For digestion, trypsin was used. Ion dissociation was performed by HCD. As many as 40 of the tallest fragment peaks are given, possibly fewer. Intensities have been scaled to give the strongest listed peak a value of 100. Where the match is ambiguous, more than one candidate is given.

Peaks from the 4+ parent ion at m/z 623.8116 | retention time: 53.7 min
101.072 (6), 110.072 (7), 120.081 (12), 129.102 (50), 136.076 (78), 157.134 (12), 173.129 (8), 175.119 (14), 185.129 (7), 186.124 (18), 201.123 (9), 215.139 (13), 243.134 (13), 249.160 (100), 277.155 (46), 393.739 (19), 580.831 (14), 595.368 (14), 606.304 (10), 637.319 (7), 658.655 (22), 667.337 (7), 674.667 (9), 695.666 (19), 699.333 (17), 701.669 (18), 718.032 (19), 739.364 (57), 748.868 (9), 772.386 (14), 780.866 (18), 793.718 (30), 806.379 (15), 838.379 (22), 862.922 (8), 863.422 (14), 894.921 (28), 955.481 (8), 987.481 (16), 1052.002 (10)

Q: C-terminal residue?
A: The residue is arginine (R).

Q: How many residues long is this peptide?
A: Peptide length = 20 residues.

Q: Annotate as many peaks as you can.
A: y1 at 175.12, y6^2+ at 393.74, y9^2+ at 606.30, y11^2+ at 699.33, y12^2+ at 780.87, y13^2+ at 838.38, y14^2+ at 894.92, y16^2+ at 987.48, y16^3+ at 658.66, y17^2+ at 1052.00, y17^3+ at 701.67, y18^3+ at 739.36, y19^3+ at 793.72, b2 at 277.16, y11-64^2+ at 667.34, y12-64^2+ at 748.87, y13-64^2+ at 806.38, y14-64^2+ at 862.92, y16-64^2+ at 955.48, a2 at 249.16, int. GK at 186.12, int. LE-28 at 215.14, int. LE at 243.13, imm Y at 136.08, y14-64^2+ isotope at 863.42

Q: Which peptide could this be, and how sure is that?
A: IYLEGKIDYGEYM[Oxidation]DKNNVRR
Assignment confidence: almost certain

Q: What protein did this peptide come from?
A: Single-stranded DNA-binding protein, mitochondrial (SSBP1, Q04837), residues 108 to 127.

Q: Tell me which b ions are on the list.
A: b2.